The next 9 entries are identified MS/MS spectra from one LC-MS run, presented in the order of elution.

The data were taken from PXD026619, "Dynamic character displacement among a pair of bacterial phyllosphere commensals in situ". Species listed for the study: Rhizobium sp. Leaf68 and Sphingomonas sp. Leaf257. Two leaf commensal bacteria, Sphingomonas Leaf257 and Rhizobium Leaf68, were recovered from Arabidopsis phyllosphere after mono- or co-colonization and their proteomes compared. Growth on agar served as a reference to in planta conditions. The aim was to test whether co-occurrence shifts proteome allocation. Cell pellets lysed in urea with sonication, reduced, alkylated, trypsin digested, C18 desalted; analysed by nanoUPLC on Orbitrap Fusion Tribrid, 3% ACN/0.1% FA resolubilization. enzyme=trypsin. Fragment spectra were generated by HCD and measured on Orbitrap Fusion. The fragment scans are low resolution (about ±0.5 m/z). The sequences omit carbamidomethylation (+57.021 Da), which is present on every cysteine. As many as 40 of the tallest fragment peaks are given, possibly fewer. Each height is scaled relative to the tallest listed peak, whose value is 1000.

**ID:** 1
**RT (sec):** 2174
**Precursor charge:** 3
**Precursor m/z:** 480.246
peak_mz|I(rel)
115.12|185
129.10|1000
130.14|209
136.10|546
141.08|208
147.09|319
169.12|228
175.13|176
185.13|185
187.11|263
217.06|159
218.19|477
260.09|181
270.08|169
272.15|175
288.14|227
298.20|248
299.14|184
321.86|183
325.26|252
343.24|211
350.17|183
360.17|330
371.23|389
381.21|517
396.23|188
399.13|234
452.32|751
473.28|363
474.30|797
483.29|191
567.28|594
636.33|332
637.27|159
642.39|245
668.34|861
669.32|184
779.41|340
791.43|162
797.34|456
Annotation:
- 129.10: y1-H2O
- 668.34: y6
- 474.30: b4
- 452.32: y4
- 567.28: y5
- 136.10: immonium Y
- 381.21: y3
- 218.19: y2
- 797.34: y7
- 147.09: y1
- 187.11: b3++
- 642.39: b6
- 399.13: y7++
- 483.29: y9++
- 669.32: y6 iso1
- 321.86: b6++
- 260.09: b2
Call: MKLTPAETDAYAK, 0.99

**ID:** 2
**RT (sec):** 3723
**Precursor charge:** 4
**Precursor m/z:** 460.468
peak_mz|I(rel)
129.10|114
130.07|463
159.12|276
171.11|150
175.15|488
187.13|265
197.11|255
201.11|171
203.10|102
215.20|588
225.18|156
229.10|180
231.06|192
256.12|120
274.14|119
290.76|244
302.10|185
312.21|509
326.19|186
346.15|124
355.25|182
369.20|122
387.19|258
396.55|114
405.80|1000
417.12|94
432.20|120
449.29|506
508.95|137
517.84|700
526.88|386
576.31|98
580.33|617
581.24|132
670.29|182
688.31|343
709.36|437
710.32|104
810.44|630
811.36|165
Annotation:
- 405.80: y6++
- 810.44: y6
- 580.33: y4
- 312.21: y2
- 449.29: y3
- 175.15: y1
- 709.36: y5
- 526.88: y8++
- 159.12: immonium W
- 290.76: y4++
- 355.25: y5++ or b4-H2O
- 811.36: y6 iso1
- 225.18: y3++
- 171.11: b2
- 581.24: y4 iso1
- 432.20: y3-NH3
- 710.32: y5 iso1
- 576.31: y14+++
Call: LGSDWDIEITEMHHR, 0.99

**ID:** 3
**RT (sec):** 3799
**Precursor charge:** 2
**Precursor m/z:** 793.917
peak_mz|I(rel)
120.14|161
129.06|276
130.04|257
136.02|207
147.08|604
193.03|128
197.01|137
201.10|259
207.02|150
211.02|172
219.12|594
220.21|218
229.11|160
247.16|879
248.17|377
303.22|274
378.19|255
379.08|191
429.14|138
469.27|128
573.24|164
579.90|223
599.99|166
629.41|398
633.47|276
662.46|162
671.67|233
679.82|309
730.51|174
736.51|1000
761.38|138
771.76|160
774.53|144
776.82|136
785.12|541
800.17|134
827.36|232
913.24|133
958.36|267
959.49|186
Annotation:
- 736.51: y14++
- 147.08: y1
- 785.12: p-H2O++
- 629.41: y7
- 679.82: y13++
- 129.06: y1-H2O
- 303.22: y3
- 958.36: b8
- 201.10: a2
- 827.36: b7
- 579.90: y11++
- 959.49: b8 iso1
- 211.02: b2-H2O
- 229.11: b2
- 429.14: b4
Call: DLAELERMPGTAGVK, 0.99

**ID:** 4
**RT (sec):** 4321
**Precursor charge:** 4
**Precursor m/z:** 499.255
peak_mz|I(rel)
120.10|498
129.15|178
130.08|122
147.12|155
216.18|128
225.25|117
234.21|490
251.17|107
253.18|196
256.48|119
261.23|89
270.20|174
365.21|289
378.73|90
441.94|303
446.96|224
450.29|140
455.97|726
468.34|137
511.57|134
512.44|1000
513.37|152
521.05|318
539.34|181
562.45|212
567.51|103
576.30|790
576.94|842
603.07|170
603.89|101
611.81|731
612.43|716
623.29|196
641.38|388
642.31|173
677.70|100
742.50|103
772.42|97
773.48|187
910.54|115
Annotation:
- 512.44: b9++
- 576.30: b10++
- 455.97: b8++
- 120.10: immonium F
- 234.21: y2
- 641.38: y5
- 365.21: y3
- 446.96: b8-H2O++
- 253.18: b2-NH3
- 623.29: y5-H2O
- 773.48: b7
- 539.34: b5
- 129.15: y1-H2O
- 270.20: b2
- 642.31: y5 iso1
- 147.12: y1
- 450.29: b4-H2O
- 468.34: b4
- 216.18: y2-H2O
- 910.54: b8
- 567.51: b10-H2O++
- 677.70: b12++
- 772.42: y6
Call: IRPTAFSHLQAMEFMSK, 0.99

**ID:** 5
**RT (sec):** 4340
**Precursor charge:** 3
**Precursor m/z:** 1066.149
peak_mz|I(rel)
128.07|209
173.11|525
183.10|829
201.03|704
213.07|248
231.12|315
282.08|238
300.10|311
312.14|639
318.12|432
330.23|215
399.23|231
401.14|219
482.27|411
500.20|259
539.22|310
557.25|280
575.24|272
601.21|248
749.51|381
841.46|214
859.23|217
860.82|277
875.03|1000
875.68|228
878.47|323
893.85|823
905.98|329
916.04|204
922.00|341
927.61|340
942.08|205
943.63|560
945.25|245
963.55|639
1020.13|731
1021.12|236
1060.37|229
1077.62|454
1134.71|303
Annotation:
- 875.03: y23+++
- 183.10: b2-H2O
- 893.85: y24+++
- 1020.13: y17++
- 201.03: b2
- 963.55: y16++
- 312.14: b3-H2O
- 173.11: a2
- 1077.62: y18++
- 749.51: y6
- 927.61: y25+++
- 905.98: y15++
- 878.47: y7
- 1134.71: y19++
- 557.25: b6-H2O
- 575.24: b6
- 500.20: b5-H2O
- 399.23: b4-H2O
- 1060.37: p-H2O+++
- 330.23: b3
- 841.46: y14++
Call: VTESTGPDAANDLDENYRPSADEPFMNLK, 0.90

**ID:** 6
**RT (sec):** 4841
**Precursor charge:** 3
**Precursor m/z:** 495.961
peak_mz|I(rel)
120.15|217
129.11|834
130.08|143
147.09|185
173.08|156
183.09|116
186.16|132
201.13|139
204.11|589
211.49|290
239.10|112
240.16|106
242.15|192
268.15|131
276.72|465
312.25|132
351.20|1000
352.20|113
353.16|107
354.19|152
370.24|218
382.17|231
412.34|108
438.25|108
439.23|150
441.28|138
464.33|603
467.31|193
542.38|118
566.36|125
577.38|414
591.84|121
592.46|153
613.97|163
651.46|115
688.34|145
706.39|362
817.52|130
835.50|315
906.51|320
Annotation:
- 351.20: y3
- 129.11: y1-H2O
- 464.33: y4
- 204.11: y2
- 577.38: y5
- 706.39: y6
- 906.51: y8
- 835.50: y7
- 370.24: b3
- 120.15: immonium F
- 467.31: b4
- 242.15: b2
- 147.09: y1
- 613.97: y11-H2O++
- 354.19: y6++
- 651.46: b6
Call: IKQPLAEELLFGK, 0.99

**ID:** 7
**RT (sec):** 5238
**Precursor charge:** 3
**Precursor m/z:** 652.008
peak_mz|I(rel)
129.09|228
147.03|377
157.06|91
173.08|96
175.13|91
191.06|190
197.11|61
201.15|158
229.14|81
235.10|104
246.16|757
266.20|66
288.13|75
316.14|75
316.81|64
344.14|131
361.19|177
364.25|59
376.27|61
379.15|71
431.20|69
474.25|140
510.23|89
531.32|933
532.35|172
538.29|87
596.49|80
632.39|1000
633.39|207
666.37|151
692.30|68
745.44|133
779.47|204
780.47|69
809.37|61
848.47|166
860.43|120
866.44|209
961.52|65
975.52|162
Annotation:
- 632.39: y6
- 531.32: y5
- 246.16: y2
- 129.09: a2
- 866.44: b8
- 633.39: y6 iso1
- 779.47: b7
- 361.19: y3
- 532.35: y5 iso1
- 848.47: b8-H2O
- 975.52: y9
- 201.15: b4++
- 666.37: b6
- 474.25: y4
- 745.44: y7
- 344.14: y3-NH3
- 860.43: y8
- 157.06: b2
- 175.13: y1
- 538.29: b5
- 229.14: y2-NH3
- 596.49: b11-H2O++
- 288.13: b3
- 431.20: y8++
- 780.47: b7 iso1
- 266.20: y5++
- 961.52: b9-H2O
- 316.81: y6++
Call: GVMLHQLSIDDLTGIDAR, 0.99

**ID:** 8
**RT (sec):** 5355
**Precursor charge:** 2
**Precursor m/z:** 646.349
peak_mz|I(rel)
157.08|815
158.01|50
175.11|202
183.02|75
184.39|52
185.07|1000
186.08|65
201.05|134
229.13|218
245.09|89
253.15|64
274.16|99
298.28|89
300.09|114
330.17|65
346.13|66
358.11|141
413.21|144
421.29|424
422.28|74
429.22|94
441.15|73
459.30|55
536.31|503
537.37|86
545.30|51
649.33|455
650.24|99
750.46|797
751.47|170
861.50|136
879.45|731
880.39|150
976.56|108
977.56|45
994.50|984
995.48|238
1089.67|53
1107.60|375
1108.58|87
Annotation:
- 185.07: b2
- 994.50: y8
- 157.08: a2 or y1-H2O
- 750.46: y6
- 879.45: y7
- 536.31: y4
- 649.33: y5
- 421.29: y3
- 1107.60: y9
- 995.48: y8 iso1
- 175.11: y1
- 751.47: y6 iso1
- 880.39: y7 iso1
- 413.21: b4
- 861.50: y7-H2O
- 976.56: y8-H2O
- 274.16: y2
- 650.24: y5 iso1
- 298.28: b3
- 1108.58: y9 iso1
- 537.37: y4 iso1
- 422.28: y3 iso1
- 545.30: y9-H2O++
Call: LALDETLDFVR, 0.99

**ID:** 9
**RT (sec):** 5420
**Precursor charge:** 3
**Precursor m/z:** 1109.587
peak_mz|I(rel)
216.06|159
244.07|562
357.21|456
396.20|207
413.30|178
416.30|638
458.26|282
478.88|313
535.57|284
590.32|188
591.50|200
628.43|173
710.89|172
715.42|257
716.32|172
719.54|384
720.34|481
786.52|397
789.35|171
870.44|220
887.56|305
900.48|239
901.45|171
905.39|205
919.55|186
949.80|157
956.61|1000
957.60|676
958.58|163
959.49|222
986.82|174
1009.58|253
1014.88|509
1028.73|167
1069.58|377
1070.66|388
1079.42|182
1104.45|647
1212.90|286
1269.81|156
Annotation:
- 956.61: y9
- 957.60: y9 iso1
- 416.30: y3
- 244.07: b2
- 1014.88: y18++
- 357.21: b3
- 786.52: y7
- 719.54: y19+++ or b6
- 1069.58: y10
- 478.88: y9++
- 887.56: b16++
- 535.57: y10++
- 458.26: b4
- 715.42: y6
- 870.44: y24+++
- 919.55: y25+++
- 628.43: y5
- 1028.73: y28+++
- 216.06: a2
Call: NELTNFANPVAKPETFDQIQIGIASPDKIR, 0.90